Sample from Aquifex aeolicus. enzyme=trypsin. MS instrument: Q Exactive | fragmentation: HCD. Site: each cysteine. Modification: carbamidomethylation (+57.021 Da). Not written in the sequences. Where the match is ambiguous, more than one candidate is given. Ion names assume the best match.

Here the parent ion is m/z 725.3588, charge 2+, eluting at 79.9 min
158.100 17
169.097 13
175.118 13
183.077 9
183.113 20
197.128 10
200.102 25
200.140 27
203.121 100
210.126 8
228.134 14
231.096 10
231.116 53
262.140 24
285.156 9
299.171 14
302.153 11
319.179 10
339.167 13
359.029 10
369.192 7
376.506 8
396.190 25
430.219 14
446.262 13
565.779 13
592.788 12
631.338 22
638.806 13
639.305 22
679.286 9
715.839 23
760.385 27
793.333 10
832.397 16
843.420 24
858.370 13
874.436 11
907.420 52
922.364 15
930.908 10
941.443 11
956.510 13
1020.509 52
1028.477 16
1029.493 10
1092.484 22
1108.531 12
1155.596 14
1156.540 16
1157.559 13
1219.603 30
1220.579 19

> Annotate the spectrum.
mz,ion
200.102,internal AQ
203.121,a2
231.116,b2
262.140,y2
299.171,internal VAQ
302.153,b3
446.262,y4
565.779,y10-18^2
631.338,y6
760.385,y7
843.420,y8-64
907.420,y8
956.510,y9-64
1020.509,y9
1155.596,y11-64
1219.603,y11

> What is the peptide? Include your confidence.
MVAQLM(ox)EANALDK - firm, 99%

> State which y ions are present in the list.
y2, y4, y6, y7, y8, y9 and y11.

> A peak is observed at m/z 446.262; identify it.
At m/z 446.262: y4, corresponding to the last 4 residues (ALDK), charge 1+.